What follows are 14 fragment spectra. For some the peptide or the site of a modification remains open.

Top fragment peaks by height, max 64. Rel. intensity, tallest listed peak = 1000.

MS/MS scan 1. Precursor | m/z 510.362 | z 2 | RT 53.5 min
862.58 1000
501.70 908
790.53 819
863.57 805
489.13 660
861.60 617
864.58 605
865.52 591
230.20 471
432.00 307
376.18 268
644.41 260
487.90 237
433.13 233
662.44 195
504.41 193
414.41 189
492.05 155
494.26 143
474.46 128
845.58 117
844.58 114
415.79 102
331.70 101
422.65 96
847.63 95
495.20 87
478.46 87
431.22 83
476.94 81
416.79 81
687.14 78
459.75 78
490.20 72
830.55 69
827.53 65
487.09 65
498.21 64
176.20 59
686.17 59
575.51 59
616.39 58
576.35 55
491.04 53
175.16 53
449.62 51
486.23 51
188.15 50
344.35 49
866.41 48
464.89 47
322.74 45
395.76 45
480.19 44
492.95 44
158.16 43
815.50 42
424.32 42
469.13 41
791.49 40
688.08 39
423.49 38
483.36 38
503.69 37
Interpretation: unknown

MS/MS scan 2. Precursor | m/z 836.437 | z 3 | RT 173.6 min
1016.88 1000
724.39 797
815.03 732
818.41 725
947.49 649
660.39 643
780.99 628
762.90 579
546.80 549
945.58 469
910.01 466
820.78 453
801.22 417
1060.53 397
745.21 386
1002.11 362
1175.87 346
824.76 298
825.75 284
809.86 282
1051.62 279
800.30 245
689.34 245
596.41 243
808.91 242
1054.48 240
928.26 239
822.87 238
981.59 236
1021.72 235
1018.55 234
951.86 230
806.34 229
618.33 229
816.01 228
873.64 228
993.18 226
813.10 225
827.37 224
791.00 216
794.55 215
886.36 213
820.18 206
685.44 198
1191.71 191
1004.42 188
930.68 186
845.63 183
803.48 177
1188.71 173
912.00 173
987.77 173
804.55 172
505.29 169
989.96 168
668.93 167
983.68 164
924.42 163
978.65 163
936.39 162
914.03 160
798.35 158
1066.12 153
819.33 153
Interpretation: (+229.16)-K(+229.16)C(+57.02)ESEVQQLEEALVC(+57.02)AR - almost certain, 99%
Matched peaks: y4 at 505.29, y5 at 618.33, y6 at 689.34, y7 at 818.41, y8 at 947.49, y9 at 1060.53, y10 at 1188.71, b5^2 at 546.80, b6 at 1191.71, b6^2 at 596.41, b7^2 at 660.39, b8^2 at 724.39, b9^2 at 780.99, b10^2 at 845.63, b11^2 at 910.01, b12^2 at 945.58, b13^2 at 1002.11, b14^2 at 1051.62, y7+i at 819.33

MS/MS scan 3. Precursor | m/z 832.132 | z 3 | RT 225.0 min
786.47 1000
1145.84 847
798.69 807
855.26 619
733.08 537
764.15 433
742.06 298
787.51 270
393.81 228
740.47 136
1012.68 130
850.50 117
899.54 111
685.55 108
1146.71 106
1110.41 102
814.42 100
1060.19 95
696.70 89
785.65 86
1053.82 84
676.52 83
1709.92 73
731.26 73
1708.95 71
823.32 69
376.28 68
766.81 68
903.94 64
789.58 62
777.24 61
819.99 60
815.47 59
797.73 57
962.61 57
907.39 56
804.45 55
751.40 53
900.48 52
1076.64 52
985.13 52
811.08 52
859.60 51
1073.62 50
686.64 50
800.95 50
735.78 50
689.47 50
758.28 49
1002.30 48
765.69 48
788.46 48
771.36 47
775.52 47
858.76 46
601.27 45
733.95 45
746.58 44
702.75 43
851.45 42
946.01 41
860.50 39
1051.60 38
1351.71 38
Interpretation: (+229.16)-FSSSIVGPYDSIILPPESK(+229.16) - highly likely, 90%
Matched peaks: y1 at 376.28, y4 at 689.47, y5 at 786.47, y5^2 at 393.81, y6 at 899.54, y7 at 1012.68, b5 at 751.40, b6 at 850.50, b7 at 907.39, b11^2 at 685.55, b12^2 at 742.06, b13^2 at 798.69, b14 at 1708.95, b14^2 at 855.26, b18^2 at 1060.19, y12-18^2 at 785.65, b11-18 at 1351.71, b11-18^2 at 676.52, b12-18^2 at 733.08, b13-18^2 at 789.58, y13-17^2 or y13-18^2 at 814.42, y5+i at 787.51, b6+i at 851.45, y6+i at 900.48, b14+i at 1709.92

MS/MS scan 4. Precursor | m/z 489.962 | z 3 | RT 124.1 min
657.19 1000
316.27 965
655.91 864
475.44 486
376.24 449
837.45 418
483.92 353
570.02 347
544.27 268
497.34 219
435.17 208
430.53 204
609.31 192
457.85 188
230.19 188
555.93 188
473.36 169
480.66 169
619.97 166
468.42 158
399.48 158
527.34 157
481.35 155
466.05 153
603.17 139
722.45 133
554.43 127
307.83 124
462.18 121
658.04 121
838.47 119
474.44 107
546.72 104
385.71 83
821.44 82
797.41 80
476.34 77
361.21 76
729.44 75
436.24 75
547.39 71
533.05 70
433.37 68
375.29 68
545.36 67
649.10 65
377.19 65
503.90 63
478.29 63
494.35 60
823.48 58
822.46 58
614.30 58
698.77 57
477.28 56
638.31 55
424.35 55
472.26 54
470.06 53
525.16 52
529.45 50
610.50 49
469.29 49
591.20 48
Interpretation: (+229.16)-MTFIDRVK(+229.16) - highly likely, 95%
Matched peaks: y1 at 376.24, y2 at 475.44, y3^2 at 316.27, y5^2 at 430.53, y6^2 at 503.90, y7^2 at 554.43, b1 at 361.21, b2 at 462.18, b3 at 609.31, b4 at 722.45, b5 at 837.45, b6^2 at 497.34, b7^2 at 546.72, precursor-18^3 at 483.92, y1+i at 377.19, y2+i at 476.34, b3+i at 610.50, b5+i at 838.47

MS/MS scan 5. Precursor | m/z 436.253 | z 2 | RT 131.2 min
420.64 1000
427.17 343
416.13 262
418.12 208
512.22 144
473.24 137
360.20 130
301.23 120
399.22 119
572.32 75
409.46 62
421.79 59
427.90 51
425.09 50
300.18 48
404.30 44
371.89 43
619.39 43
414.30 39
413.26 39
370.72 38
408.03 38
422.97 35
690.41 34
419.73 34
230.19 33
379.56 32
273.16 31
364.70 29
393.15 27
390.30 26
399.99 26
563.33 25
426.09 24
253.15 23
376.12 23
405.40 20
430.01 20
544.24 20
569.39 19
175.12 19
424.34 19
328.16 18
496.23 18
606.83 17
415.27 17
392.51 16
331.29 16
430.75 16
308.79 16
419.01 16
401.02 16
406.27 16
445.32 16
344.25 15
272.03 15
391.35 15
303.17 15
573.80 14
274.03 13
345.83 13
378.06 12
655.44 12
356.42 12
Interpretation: (+42.01)-SGLVLGQR - more likely than not, 80%
Matched peaks: y3 at 360.20, y4 at 473.24, y5 at 572.32, b3 at 300.18, b4 at 399.22, b5 at 512.22, precursor-18^2 at 427.17

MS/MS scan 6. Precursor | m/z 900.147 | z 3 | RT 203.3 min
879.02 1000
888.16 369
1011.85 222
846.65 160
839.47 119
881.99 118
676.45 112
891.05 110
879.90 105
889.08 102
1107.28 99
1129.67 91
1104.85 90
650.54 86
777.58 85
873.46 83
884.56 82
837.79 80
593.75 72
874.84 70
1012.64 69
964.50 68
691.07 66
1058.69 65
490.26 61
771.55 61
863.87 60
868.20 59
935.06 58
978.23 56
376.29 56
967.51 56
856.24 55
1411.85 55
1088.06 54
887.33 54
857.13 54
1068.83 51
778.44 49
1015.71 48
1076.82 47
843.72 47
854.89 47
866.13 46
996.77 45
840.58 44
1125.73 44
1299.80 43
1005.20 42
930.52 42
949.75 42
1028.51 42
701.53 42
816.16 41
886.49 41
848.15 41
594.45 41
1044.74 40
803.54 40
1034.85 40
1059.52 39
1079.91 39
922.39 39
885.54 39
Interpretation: not identified

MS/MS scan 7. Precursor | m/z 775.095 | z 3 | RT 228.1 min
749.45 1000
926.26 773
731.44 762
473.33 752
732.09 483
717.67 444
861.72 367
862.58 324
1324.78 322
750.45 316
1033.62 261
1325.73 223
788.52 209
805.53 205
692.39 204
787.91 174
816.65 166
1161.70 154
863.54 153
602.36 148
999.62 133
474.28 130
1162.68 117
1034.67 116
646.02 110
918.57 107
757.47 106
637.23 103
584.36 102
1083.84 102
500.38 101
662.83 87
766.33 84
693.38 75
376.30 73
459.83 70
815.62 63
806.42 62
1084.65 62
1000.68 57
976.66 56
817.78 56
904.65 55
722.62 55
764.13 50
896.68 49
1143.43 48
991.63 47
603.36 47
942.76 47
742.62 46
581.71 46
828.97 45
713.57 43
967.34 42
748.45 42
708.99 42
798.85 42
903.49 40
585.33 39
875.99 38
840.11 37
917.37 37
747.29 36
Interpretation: none found

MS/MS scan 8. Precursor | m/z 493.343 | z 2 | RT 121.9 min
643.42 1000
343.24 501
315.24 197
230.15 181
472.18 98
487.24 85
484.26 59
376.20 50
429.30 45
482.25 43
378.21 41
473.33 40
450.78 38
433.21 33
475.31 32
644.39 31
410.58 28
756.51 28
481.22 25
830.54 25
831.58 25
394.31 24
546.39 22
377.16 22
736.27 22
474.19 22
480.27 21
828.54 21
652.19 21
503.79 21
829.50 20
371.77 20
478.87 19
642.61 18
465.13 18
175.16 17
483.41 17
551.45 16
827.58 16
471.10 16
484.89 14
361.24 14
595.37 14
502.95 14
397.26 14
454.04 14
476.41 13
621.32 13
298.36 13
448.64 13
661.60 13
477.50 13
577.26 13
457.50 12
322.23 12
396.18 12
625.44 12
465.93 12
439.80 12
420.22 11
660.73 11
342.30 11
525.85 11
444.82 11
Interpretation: unidentified

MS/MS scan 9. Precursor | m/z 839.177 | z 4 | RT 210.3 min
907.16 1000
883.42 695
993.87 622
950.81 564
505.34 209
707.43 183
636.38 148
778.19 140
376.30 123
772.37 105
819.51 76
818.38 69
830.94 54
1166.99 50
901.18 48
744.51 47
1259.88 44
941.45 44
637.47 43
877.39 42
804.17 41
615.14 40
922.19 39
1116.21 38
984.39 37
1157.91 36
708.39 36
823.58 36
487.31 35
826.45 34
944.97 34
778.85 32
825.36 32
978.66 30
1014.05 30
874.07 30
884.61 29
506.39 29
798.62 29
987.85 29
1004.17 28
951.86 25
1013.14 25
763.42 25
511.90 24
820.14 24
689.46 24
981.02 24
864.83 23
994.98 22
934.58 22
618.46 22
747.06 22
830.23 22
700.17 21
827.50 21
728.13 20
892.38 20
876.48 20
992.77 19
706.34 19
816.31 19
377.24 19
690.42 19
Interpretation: (+229.16)-DEHGK(+229.16)LLFETVDIC(+57.02)DTWEAMEK(+229.16) - almost certain, 98%
Matched peaks: y1 at 376.30, y2 at 505.34, y3 at 636.38, y4 at 707.43, b12^2 at 922.19, b15^2 at 1116.21, b16^3 at 778.19, b17^2 at 1259.88, b18^3 at 883.42, b19^3 at 907.16, b20^3 at 950.81, b21^3 at 993.87, y2-18 at 487.31, y3-18 at 618.46, y4-18 at 689.46, y1+i at 377.24, y2+i at 506.39, y3+i at 637.47, y4+i at 708.39

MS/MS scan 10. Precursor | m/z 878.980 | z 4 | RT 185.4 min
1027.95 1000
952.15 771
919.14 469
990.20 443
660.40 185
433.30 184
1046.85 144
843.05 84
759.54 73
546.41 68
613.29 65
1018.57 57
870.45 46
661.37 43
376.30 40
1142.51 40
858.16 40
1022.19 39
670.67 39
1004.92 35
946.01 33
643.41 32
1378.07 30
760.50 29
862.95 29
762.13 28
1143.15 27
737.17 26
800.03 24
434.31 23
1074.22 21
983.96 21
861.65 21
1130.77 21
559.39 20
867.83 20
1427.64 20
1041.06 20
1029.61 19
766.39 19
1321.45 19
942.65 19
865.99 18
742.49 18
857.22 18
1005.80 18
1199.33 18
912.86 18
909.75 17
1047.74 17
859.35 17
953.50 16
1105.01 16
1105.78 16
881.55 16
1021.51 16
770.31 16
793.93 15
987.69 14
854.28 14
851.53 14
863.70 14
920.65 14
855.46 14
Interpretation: (+229.16)-YREPEK(+229.16)YIALDGDSLSTEDLVNLGK(+229.16) - almost certain, 99%
Matched peaks: y1 at 376.30, y2 at 433.30, y3 at 546.41, y4 at 660.40, y5 at 759.54, b10^2 at 861.65, b13^2 at 1004.92, b18^3 at 843.05, b21^3 at 952.15, b22^3 at 990.20, b23^3 at 1027.95, b24^3 at 1046.85, y4-17 at 643.41, b11^2 or b20^3 at 919.14, y2+i at 434.31, y5+i at 760.50

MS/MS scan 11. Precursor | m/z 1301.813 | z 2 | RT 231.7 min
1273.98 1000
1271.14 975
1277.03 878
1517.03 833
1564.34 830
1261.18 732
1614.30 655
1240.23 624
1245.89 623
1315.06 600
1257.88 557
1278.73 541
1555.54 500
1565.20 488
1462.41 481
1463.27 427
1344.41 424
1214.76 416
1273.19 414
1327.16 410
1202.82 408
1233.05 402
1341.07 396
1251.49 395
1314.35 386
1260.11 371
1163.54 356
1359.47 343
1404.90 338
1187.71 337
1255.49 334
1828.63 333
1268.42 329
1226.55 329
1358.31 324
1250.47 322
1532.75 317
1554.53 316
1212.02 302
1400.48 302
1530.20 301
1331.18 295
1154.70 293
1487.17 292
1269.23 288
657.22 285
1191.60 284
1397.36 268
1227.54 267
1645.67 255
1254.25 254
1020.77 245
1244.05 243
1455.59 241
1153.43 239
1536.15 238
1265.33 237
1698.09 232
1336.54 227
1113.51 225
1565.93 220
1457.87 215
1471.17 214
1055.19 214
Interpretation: no reliable match

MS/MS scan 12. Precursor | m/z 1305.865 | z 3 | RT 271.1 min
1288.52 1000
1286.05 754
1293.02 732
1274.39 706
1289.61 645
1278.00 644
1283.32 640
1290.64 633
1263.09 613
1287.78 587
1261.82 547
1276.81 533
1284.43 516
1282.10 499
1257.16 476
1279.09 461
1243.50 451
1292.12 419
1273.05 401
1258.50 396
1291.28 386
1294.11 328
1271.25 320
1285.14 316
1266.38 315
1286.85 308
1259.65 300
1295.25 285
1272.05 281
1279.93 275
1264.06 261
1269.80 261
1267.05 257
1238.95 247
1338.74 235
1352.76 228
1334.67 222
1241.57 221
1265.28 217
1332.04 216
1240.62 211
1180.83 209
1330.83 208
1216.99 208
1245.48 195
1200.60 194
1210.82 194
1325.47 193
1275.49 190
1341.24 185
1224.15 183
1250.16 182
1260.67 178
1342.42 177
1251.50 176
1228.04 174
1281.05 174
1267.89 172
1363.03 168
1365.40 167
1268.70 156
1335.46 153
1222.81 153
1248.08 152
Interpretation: unknown

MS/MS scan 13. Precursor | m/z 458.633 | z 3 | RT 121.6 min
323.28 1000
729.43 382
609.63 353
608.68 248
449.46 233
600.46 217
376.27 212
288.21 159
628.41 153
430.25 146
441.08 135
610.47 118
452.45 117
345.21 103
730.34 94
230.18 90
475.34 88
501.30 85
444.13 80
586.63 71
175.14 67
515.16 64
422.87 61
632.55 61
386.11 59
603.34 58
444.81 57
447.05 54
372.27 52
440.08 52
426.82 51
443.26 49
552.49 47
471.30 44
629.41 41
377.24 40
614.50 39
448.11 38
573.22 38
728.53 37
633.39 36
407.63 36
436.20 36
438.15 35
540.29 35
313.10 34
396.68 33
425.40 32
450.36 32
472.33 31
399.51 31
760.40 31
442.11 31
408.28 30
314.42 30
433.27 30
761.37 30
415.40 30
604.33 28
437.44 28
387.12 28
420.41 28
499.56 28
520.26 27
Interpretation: (+229.16)-SLALDLK(+229.16)R - less likely, 35% / (+229.16)-DK(+42.01)TIIRK(+229.16) - less likely, 10%
The evidence is split between these peptides.
Matched peaks (top candidate): y1 at 175.14, y3^2 at 323.28, y4 at 760.40, b2 at 430.25, b3 at 501.30, b4 at 614.50, b5 at 729.43, b7^2 at 600.46, y3-17 at 628.41, y3-17+i at 629.41, b5+i at 730.34

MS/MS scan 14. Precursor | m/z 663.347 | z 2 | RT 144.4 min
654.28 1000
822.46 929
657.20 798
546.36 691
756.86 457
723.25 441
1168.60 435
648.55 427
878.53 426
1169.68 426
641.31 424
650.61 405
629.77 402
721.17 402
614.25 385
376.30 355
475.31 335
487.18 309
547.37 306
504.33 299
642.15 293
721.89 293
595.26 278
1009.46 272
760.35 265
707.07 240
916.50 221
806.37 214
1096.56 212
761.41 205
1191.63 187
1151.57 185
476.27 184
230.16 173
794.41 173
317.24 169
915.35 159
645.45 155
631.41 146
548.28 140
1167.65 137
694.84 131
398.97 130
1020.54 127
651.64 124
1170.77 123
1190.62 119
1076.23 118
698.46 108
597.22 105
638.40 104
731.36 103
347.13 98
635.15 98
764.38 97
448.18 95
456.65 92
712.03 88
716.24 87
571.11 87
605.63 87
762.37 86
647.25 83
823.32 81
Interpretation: (+229.16)-SMFAGVPTMR - highly likely, 90%
Matched peaks: y4 at 504.33, y7 at 731.36, y8 at 878.53, y9 at 1009.46, b1 at 317.24, b2 at 448.18, b3 at 595.26, b5 at 723.25, b6 at 822.46, b8 at 1020.54, b9 at 1151.57, a4 at 638.40, precursor-18^2 at 654.28, b6+i at 823.32

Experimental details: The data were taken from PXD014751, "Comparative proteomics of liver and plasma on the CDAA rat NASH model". The sample was taken from Rattus norvegicus. Rats were fed a choline-deficient L-amino acid-defined (CDAA) diet with cholesterol to induce NASH or a choline-supplemented (CSAA) control diet, and liver and plasma were profiled by TMT proteomics at 12 weeks to find fibrosis-predictive plasma biomarkers. Healthy and diseased animals were distributed equally across TMT plexes, and the results were integrated with liver RNA-Seq and histology. Recorded for this sample: strain: Han Wistar (RjHan:WI); time: 12 weeks on diet; diet: CDAA and CSAA animals mixed in one TMT plex. Protease used: trypsin. How were the spectra acquired? On Orbitrap Fusion Lumos, using CID. The fragment scans are low resolution (about ±0.5 m/z).